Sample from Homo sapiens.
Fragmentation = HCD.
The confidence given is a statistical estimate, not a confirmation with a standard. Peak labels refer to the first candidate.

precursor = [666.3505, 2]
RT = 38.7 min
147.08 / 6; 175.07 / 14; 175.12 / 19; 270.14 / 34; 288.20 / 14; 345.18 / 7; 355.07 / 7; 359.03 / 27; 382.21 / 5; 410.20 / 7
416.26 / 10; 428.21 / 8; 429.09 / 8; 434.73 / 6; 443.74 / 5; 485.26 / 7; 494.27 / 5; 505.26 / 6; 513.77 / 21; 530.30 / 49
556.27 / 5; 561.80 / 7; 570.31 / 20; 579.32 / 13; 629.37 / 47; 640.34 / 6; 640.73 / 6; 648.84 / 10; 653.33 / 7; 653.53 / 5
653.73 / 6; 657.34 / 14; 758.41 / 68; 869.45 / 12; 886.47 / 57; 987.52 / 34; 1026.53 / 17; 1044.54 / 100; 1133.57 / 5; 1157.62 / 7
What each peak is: 175.12 (y1) | 288.20 (y2) | 416.26 (y3) | 530.30 (y4) | 629.37 (y5) | 758.41 (y6) | 886.47 (y7) | 443.74 (y7++) | 987.52 (y8) | 1044.54 (y9) | 1157.62 (y10) | 579.32 (y10++) | 175.07 (b2) | 345.18 (b4) | 869.45 (y7-NH3) | 434.73 (y7-H2O++) | 485.26 (y8-H2O++) | 1026.53 (y9-H2O) | 513.77 (y9-H2O++) | 570.31 (y10-H2O++) | 270.14 (b3-H2O) | 428.21 (b5-H2O) | 556.27 (b6-H2O) | 147.08 (a2) | 657.34 (p-H2O++)
Call: SSLGTQEVNQLR, confident
Modified residues: none
Chemical formula: C54H94N18O21
Precursor mass error: +1.8 ppm
Intensity explained: 84%
Bond coverage: 10 of 11
Species: Homo sapiens
Measured neutral mass: 1330.686 Da
Residues the ladder does not order: none